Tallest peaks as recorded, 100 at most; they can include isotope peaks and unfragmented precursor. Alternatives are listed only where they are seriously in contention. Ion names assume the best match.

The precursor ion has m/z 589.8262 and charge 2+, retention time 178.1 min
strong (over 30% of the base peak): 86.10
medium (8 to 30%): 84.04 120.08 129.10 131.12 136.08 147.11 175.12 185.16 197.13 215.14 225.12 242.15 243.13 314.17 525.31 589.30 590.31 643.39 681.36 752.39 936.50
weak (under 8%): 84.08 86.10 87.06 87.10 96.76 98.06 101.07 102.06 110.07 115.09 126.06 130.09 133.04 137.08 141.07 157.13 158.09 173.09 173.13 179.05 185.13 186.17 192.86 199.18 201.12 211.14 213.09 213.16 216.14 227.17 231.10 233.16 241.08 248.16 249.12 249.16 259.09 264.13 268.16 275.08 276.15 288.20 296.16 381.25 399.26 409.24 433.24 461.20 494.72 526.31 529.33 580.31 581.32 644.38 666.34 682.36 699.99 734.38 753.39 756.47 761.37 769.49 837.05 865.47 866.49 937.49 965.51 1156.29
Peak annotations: 147.11 y1, 248.16 y2, 433.24 y4, 580.31 y5, 681.36 y6, 752.39 y7, 865.47 y8, 525.31 y10^2, 243.13 b2, 314.17 b3, 129.10 y1-H2O, 130.09 y1-NH3, 734.38 y7-H2O, 225.12 b2-H2O, 296.16 b3-H2O, 409.24 b4-H2O, 102.06 a1, 215.14 a2, 581.32 precursor-NH3^2, 157.13 internal LA-CO, 173.09 internal AT, 185.13 internal LA, 249.12 internal TF, 84.04 immonium E-H2O, 84.08 immonium K-NH3, 86.10 immonium L/I, 101.07 immonium Q, 120.08 immonium F, 87.10 immonium L/I isotope, 682.36 y6 isotope, 753.39 y7 isotope
ID: ELALATFGQTK
Estimated confidence: 0.99
Modifications: none | Chemical formula: C53H87N13O17 | Monoisotopic mass: 1177.6343 Da | Error: +3.0 ppm | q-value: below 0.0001 | Source protein: Photolyase/cryptochrome alpha/beta domain-containing protein (TRIADDRAFT_18352, B3RK18) | Position in protein: 476-486

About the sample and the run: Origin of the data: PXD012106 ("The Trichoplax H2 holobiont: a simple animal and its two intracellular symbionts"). The sample was taken from Trichoplax sp. H2. Experimental condition: material: whole animals. The digestion used trypsin. Instrument = Q Exactive; fragmentation = HCD.